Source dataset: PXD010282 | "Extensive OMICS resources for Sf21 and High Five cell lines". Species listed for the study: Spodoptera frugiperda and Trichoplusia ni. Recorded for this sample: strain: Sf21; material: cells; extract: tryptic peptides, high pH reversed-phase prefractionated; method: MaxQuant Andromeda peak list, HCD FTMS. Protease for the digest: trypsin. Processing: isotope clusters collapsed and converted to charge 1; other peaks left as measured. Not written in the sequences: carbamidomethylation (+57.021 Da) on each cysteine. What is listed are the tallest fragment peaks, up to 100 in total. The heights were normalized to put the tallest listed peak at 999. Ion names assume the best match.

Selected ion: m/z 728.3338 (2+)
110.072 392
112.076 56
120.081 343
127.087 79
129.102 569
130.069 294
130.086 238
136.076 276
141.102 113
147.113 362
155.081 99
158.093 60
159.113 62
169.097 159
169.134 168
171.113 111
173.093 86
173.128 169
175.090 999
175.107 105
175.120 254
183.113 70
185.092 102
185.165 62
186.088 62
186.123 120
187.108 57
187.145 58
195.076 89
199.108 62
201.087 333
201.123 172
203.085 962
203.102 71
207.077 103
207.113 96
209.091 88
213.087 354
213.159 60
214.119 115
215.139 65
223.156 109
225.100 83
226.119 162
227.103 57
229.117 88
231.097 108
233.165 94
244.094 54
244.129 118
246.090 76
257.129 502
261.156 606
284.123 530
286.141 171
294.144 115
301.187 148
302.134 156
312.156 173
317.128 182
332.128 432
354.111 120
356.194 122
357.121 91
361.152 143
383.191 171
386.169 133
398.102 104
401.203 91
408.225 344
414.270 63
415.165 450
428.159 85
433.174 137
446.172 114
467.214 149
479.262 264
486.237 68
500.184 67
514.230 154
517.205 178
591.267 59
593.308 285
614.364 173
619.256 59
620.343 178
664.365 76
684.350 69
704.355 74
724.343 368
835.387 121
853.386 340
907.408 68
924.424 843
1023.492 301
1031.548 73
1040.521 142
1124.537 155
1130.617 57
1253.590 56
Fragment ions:
147.113 → y1
261.156 → y2
408.225 → y3
479.262 → y4
593.308 → y5
724.343 → y6
853.386 → y7
924.424 → y8
1023.492 → y9
1124.537 → y10
1253.590 → y11
203.085 → b2
332.128 → b3
433.174 → b4
129.102 → y1-H2O
130.086 → y1-NH3
244.129 → y2-NH3
835.387 → y7-H2O
907.408 → y8-NH3
415.165 → b4-H2O
514.230 → b5-H2O
175.090 → a2
158.093 → internal NA-CO
171.113 → internal VA
173.093 → internal AE-CO
173.128 → internal TV-CO
183.113 → internal TV-H2O
186.088 → internal NA
201.087 → internal AE
201.123 → internal TV
203.102 → internal ET-CO
213.087 → internal ET-H2O
231.097 → internal ET
246.090 → internal MN
284.123 → internal AET-H2O
302.134 → internal AET
317.128 → internal MNA
401.203 → internal AETV
446.172 → internal AEMN
120.081 → imm F
Interpretation: MAETVAEMNAFNK
Match probability: 0.99
Competing matches: n/a
Formula: C61H98N16O21S2; Precursor mass error: -0.2 ppm; Backbone bonds with an ion: 11 of 12; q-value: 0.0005; Observed mass: 1454.653 Da